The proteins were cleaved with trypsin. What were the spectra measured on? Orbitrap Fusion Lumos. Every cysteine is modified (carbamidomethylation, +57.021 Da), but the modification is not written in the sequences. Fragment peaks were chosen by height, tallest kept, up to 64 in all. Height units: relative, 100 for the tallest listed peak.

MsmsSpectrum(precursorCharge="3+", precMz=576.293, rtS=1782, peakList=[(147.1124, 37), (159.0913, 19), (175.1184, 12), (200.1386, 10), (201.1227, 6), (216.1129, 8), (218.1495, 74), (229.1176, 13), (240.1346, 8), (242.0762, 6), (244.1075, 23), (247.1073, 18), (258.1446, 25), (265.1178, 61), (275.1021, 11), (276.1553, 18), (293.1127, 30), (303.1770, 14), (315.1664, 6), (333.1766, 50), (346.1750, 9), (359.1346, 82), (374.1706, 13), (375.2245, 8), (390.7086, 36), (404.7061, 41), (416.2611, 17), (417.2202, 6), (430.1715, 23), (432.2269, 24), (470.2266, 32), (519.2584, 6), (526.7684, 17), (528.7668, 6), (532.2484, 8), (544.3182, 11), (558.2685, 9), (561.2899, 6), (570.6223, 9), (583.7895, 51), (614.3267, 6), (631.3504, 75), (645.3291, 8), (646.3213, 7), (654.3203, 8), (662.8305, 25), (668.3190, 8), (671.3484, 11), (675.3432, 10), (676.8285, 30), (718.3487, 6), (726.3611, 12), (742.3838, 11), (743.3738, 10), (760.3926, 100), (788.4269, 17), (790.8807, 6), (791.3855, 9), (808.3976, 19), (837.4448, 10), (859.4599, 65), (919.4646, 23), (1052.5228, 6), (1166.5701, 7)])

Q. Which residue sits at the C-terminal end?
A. That is lysine (K).

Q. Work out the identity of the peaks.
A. y(1) 147.1124; y(2) 276.1553; y(3) 375.2245; y(5) 675.3432; y(6) 788.4269; y(7) 919.4646; y(8)^2 528.7668; b(5) 671.3484; b(6) 808.3976; b(6)^2 404.7061; b(7)^2 470.2266; b(8) 1052.5228; b(8)^2 526.7684; b(9) 1166.5701; b(9)^2 583.7895; b(10)^2 676.8285; b(11)^2 726.3611; b(12)^2 790.8807; y(2)-18 258.1446; b(5)-17 654.3203; b(6)-17 791.3855; b(10)-17^2 668.3190; precursor-17^3 570.6223; imm W 159.0913

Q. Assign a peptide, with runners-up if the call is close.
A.
  RKEQEHMINWVEK: 0.99

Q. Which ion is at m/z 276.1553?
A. At m/z 276.1553 the ion is y(2), which denotes the last 2 residues (EK), charge 1+.

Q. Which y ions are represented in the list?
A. y1, y2, y3, y5, y6, y7 and y8.